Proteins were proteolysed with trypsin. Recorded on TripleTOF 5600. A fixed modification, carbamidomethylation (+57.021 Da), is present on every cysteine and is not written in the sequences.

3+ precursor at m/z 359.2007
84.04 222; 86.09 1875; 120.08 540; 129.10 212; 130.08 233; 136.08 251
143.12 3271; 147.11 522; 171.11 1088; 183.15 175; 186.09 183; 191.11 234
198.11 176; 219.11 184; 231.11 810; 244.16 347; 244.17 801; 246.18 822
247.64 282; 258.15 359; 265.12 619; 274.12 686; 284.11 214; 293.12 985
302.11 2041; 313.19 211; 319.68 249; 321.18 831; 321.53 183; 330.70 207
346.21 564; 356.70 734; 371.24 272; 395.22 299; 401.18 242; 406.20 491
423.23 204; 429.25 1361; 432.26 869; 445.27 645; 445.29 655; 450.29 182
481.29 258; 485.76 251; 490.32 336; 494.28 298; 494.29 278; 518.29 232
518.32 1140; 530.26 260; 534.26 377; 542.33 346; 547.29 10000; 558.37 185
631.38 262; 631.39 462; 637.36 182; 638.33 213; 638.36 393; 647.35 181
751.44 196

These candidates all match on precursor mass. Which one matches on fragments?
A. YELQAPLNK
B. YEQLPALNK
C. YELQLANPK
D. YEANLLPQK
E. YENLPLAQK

C - YELQLANPK. A count of matched b and y ions gives 4 for A, 4 for B, 7 for C, 1 for D and 2 for E.

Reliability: 98%
Identified fragments: {"86.09": "immonium L/I", "429.25": "y4", "293.12": "b2", "244.17": "y2", "265.12": "a2", "406.20": "b3", "534.26": "b4", "542.33": "y5", "136.08": "immonium Y", "647.35": "b5"}